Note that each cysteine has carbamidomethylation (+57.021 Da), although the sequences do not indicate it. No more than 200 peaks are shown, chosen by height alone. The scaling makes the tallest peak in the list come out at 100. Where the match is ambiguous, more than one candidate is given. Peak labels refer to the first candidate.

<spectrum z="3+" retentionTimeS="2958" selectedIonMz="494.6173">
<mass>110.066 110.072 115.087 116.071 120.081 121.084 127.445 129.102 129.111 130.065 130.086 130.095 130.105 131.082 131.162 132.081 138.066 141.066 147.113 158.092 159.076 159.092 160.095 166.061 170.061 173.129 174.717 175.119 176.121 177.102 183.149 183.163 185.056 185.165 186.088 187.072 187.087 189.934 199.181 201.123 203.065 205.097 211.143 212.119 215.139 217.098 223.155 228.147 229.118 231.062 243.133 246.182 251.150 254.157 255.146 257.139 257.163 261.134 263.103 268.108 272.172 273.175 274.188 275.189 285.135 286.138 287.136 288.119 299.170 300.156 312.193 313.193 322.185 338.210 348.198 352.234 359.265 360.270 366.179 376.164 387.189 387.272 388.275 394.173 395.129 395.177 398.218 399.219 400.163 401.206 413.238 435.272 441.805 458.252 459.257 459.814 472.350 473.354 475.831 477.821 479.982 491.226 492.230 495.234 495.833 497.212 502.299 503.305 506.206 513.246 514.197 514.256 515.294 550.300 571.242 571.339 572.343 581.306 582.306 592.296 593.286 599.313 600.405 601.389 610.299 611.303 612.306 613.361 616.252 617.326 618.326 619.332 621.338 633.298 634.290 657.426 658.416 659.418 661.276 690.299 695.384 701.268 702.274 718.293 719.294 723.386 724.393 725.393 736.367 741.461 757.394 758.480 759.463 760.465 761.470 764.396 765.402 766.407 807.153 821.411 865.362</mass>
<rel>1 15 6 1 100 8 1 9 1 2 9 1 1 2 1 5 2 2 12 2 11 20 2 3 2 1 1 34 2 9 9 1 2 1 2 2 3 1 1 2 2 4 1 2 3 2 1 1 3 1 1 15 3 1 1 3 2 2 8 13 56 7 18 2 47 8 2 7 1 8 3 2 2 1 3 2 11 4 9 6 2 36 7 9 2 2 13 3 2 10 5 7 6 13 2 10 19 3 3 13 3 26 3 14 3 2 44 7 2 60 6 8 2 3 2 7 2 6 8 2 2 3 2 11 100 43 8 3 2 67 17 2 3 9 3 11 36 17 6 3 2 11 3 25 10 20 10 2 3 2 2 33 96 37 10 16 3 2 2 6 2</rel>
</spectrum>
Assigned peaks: 147.113 [y1]; 246.182 [y2]; 359.265 [y3]; 472.350 [y4]; 601.389 [y5]; 658.416 [y6]; 759.463 [y7]; 285.135 [b2]; 398.218 [b3]; 513.246 [b4]; 610.299 [b5]; 723.386 [b6]; 129.102 [y1-18]; 130.086 [y1-17]; 257.139 [a2]; 582.306 [a5]; 695.384 [a6]; 131.082 [int(TG-28)]; 141.066 [int(TG-18)]; 159.076 [int(TG)]; 183.149 [int(PI-28)]; 187.072 [int(GQ(deam))]; 201.123 [int(ID-28)]; 211.143 [int(PI)]; 215.139 [int(IT)]; 223.155 [int(HI-28)]; 229.118 [int(ID)]; 243.133 [int(Q(deam)I)]; 251.150 [int(HI)]; 288.119 [int(TGQ(deam))]; 300.156 [int(GQ(deam)I)]; 312.193 [int(PIT)]; 366.179 [int(HID)]; 401.206 [int(ITGQ(deam))]; 413.238 [int(GQ(deam)II)]; 110.072 [H immonium]; 120.081 [F immonium]; 121.084 [F immonium 13C]; 286.138 [b2 13C]; 360.270 [y3 13C]; 399.219 [b3 13C]; 473.354 [y4 13C]; 611.303 [b5 13C]; 612.306 [b5 13C2]; 659.418 [y6 13C]; 724.393 [b6 13C]; 725.393 [b6 13C2]; 760.465 [y7 13C]; 761.470 [y7 13C2]
Proposed sequence: FHIDPITGQ(deam)IIVK
Confidence: very high
Theoretical neutral mass: 1480.8290 Da
Precursor error: +0.7 ppm
Cleavages seen: 11 of 12
Protein's organism: Homo sapiens
Neutral mass: 1480.830 Da
Order not fixed by the main ion series: F1-H2

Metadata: Species sampled: Homo sapiens. The enzyme used for digestion was trypsin. Note that fragmentation was by HCD.